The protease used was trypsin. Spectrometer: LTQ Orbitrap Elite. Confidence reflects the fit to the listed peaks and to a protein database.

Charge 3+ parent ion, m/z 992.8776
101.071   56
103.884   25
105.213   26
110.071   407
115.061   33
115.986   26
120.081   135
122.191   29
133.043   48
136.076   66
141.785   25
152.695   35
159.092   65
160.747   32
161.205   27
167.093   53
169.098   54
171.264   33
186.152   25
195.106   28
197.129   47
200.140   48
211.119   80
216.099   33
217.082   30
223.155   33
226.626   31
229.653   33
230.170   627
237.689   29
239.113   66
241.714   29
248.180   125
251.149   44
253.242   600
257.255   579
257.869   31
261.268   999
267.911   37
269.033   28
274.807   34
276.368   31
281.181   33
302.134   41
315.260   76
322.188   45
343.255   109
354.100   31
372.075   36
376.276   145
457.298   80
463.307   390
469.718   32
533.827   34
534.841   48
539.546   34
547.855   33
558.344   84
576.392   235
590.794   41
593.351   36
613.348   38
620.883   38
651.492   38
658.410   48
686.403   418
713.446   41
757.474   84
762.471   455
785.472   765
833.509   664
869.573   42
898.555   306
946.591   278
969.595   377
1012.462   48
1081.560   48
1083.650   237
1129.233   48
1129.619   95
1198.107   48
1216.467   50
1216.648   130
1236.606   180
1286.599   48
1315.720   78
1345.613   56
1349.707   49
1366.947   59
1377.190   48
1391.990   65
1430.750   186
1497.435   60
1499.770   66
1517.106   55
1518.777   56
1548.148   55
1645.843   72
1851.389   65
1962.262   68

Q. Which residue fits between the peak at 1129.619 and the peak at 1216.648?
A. The observed gap, 87.029, agrees with the residue mass of serine (S), 87.032.

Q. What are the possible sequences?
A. [TMT6plex]-INTQVIAC[Carbamidomethyl]SVDSQFTHLAWISK[TMT6plex] - 0.90

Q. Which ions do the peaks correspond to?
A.
ion	m/z
imm Q	101.071
imm H	110.071
imm F	120.081
imm C(cam)	133.043
imm W	159.092
int. TH-CO	211.119
int. NT	216.099
y2-H2O(2+)	223.155
whole tag	230.170
int. TH	239.113
int. HL	251.149
int. SVD	302.134
a1	315.260
int. HLA	322.188
b1	343.255
y1	376.276
b2	457.298
y2	463.307
b3	558.344
y3	576.392
a4	658.410
b4	686.403
a5	757.474
y4	762.471
b5	785.472
y5	833.509
b6	898.555
y6	946.591
b7	969.595
y7	1083.650
b8	1129.619
b9	1216.648
b10	1315.720
b11	1430.750
b12-H2O	1499.770
b13	1645.843

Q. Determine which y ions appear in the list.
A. y1, y2, y3, y4, y5, y6 and y7.

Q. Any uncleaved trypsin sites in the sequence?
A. It has none.

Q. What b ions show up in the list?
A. b1, b2, b3, b4, b5, b6, b7, b8, b9, b10, b11 and b13.

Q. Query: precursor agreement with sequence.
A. Calculated m/z: 992.8721; error: +5.5 ppm.